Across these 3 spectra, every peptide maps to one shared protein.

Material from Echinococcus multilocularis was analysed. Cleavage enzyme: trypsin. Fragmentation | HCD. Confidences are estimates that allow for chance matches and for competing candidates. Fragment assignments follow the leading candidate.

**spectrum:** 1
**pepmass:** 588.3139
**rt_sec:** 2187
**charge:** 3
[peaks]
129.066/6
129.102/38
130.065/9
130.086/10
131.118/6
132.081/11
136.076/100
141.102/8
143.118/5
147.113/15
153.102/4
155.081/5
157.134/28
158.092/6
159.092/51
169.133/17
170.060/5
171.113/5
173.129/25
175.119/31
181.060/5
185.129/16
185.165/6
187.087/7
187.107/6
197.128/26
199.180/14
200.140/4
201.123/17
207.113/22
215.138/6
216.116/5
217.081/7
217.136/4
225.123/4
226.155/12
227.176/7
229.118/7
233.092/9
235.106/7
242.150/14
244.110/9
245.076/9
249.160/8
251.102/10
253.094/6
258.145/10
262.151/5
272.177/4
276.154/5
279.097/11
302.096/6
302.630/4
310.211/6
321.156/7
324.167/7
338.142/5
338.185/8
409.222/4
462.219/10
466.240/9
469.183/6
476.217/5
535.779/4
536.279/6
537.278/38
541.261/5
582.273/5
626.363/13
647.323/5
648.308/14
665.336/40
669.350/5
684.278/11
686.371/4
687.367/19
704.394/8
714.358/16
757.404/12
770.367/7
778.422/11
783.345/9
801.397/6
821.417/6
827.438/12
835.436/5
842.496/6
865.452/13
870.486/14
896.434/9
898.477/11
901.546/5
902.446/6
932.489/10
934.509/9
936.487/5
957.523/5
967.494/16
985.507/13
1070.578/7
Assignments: y1 +R at 175.119 | y2 +Y at 338.185 | y3 +Q at 466.240 | y4 +A at 537.278 | y5 +Q at 665.336 | y6 +L at 778.422 | y7 +S at 865.452 | y8 +A at 936.487 | b5 at 714.358 | b6 +L at 827.438 | b7 +A at 898.477 | b8 +S at 985.507 | y1-NH3 at 158.092 | y2-NH3 at 321.156 | y5-NH3 at 648.308 | b8-H2O at 967.494 | a2 at 272.177 | a7 at 870.486 | imm(Y) at 136.076 | imm(W) at 159.092
Proposed sequence: WLREELASLQAQYR
Confidence: near certain, 99%
Alternatives: none close

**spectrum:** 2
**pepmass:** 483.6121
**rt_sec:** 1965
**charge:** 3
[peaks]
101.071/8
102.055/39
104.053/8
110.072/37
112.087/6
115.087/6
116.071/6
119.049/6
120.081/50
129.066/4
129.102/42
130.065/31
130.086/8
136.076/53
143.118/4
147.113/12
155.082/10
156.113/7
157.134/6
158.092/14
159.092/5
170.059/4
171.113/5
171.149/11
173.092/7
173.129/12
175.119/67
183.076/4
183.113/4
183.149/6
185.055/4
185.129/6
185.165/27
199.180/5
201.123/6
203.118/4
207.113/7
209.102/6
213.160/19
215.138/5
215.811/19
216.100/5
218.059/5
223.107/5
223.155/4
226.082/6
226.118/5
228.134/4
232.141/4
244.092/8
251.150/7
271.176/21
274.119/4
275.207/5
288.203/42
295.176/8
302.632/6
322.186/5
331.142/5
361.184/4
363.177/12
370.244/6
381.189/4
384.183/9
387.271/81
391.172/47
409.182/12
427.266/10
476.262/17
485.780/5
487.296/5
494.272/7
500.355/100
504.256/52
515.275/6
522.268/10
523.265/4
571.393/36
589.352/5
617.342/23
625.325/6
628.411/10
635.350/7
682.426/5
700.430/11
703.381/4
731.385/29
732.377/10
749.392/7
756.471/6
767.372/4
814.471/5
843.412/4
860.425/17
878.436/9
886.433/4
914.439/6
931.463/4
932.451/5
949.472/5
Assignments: y1 +R at 175.119 | y2 +I at 288.203 | y3 +V at 387.271 | y4 +L at 500.355 | y5 +A at 571.393 | y6 +E at 700.430 | y7 +N at 814.471 | y10(2+) +HLL at 589.352 | b4 at 409.182 | b5 +L at 522.268 | b6 +L at 635.350 | b7 +N at 749.392 | b8 +E at 878.436 | b9 +A at 949.472 | y1-NH3 at 158.092 | y2-NH3 at 271.176 | y3-NH3 at 370.244 | y6-H2O at 682.426 | b2-H2O at 183.076 | b4-H2O at 391.172 | b5-H2O at 504.256 | b6-H2O at 617.342 | b7-H2O at 731.385 | b8-H2O at 860.425 | b9-H2O at 931.463 | b9-NH3 at 932.451 | b10-NH3(2+) at 523.265 | a1 at 102.055 | a2 at 173.092 | a4 at 381.189 | a5 at 494.272 | AL-CO internal at 157.134 | AL internal at 185.129 | LV-CO internal at 185.165 | AH internal at 209.102 | LV internal at 213.160 | NE-CO internal at 216.100 | HL-CO internal at 223.155 | NE-H2O internal at 226.082 | LN internal at 228.134 | NE internal at 244.092 | HL internal at 251.150 | AHL internal at 322.186 | imm(H) at 110.072 | imm(R-NH3) at 112.087
Proposed sequence: EAAHLLNEALVIR
Confidence: near certain, 99%
Alternatives: none close

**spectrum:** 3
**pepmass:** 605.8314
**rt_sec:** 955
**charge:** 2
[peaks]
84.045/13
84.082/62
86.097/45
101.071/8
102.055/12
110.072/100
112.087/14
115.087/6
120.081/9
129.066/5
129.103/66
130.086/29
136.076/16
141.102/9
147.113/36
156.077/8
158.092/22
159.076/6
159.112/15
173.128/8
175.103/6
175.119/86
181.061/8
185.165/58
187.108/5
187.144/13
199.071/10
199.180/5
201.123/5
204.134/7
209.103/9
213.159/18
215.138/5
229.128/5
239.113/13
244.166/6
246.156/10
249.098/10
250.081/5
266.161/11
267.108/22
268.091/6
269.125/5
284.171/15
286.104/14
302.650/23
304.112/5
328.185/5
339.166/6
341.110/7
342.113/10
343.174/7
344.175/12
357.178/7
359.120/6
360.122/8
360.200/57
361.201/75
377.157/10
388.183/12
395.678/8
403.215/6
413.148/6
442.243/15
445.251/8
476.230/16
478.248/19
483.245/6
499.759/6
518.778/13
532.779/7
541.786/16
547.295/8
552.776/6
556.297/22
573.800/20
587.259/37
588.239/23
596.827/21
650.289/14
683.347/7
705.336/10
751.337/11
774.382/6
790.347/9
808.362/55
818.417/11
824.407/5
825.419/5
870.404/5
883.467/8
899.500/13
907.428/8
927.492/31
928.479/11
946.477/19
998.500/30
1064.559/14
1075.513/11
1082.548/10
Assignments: y1 +K at 147.113 | y2 +H at 284.171 | y5 +RNE at 683.347 | y7 +SL at 883.467 | y7(2+) at 442.243 | y8 +D at 998.500 | y8(2+) at 499.759 | y9(2+) +L at 556.297 | b2 +VL at 213.159 | b3 +D at 328.185 | b8 at 927.492 | b9 +H at 1064.559 | b9(2+) at 532.779 | y1-H2O at 129.103 | y1-NH3 at 130.086 | y2-H2O at 266.161 | y9-H2O(2+) at 547.295 | a2 at 185.165 | precursor-H2O(2+) at 596.827 | imm(E-H2O) at 84.045 | imm(K-NH3) at 84.082 | imm(L/I) at 86.097 | imm(E) at 102.055 | imm(H) at 110.072 | imm(R-NH3) at 112.087
Proposed sequence: VLDSLRNEHK
Confidence: near certain, 99%
Alternatives: none close
Likely co-fragmented peptide: ESSVGTGDTMAR, 2+, precursor 605.77. Ions: y1 at 175.119 | y2 at 246.156 | b3 at 304.112 | y4 at 478.248 | y6 at 650.289 | y7 at 751.337 | y8 at 808.362 | y9 at 907.428

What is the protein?
Kinesin light chain (EmuJ_000211900, A0A087W1F0).

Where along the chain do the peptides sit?
VLDSLRNEHK (19-28), WLREELASLQAQYR (99-112), EAAHLLNEALVIR (252-264).

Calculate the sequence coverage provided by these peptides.
Out of 485 residues, 37; that is 8%.